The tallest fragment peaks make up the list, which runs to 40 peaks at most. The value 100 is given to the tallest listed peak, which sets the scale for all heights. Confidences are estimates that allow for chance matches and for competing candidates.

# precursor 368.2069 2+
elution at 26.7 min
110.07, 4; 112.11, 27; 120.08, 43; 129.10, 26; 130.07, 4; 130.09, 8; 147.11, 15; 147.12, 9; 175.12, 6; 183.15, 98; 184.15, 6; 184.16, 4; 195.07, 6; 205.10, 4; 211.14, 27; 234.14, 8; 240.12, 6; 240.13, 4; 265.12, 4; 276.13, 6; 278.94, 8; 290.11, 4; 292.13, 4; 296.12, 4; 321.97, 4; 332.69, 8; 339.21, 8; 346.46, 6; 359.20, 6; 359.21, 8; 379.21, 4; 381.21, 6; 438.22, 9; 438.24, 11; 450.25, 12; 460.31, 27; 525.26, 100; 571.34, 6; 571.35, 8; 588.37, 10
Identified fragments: 147.11 = y1 | 234.14 = y2 | 381.21 = y3 | 438.24 = y4 | 525.26 = y5 | 211.14 = b2 | 129.10 = y1-H2O | 130.09 = y1-NH3 | 183.15 = a2 | 359.20 = p-H2O++ | 292.13 = internal SGF | 120.08 = F immonium | 184.16 = a2 isotope
Peptide: [Delta:H(2)C(2)]-ALSGFSK
P(correct): 75%

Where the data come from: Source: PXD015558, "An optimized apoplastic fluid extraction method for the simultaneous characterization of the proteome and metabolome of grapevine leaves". The specimen is from Vitis vinifera. Sample details: material: leaf apoplastic fluid; extract: apoplastic proteins, methanol/ammonium acetate precipitated, in-gel trypsin digest. The enzyme used for digestion was trypsin. The mass spectrometer used for acquisition was TripleTOF 6600.